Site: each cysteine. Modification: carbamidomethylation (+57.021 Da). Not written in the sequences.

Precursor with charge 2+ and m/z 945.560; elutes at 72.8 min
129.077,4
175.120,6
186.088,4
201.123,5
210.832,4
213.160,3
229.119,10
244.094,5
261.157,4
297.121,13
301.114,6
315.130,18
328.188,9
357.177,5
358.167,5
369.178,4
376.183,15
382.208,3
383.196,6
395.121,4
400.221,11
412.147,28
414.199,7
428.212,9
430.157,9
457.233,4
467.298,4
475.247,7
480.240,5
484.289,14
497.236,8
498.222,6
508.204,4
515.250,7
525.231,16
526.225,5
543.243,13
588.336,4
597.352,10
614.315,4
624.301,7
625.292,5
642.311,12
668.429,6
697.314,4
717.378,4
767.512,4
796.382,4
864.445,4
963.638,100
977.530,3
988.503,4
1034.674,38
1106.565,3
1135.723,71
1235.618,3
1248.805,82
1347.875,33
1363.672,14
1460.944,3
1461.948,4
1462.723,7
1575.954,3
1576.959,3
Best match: EGQDLVITAPVVALPLVR
Probability correct: 99%
Also possible: none
Elemental formula: C86H148N22O25; Calculated monoisotopic mass: 1889.0986 Da; Share of listed intensity explained: 71%
Interpreted peaks:
175.120 y1
186.088 GQ internal
201.123 DL-CO internal
213.160 LV internal
229.119 DL internal
244.094 QD internal
297.121 b3-H2O
301.114 GQD internal
315.130 b3
328.188 DLV internal
357.177 QDL internal
412.147 b4-H2O
414.199 GQDL internal
430.157 b4
467.298 y4-NH3
515.250 a5
525.231 b5-H2O
543.243 b5
614.315 a6
624.301 b6-H2O
642.311 b6
767.512 y7
963.638 y9
1034.674 y10
1106.565 b11-NH3
1135.723 y11
1248.805 y12
1347.875 y13

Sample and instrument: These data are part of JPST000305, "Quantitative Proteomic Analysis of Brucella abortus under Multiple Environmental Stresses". Sample source (organism): Brucella abortus. The sample: strain: 104-M; material: cells. The proteins were cleaved with trypsin. Source instrument: Q Exactive.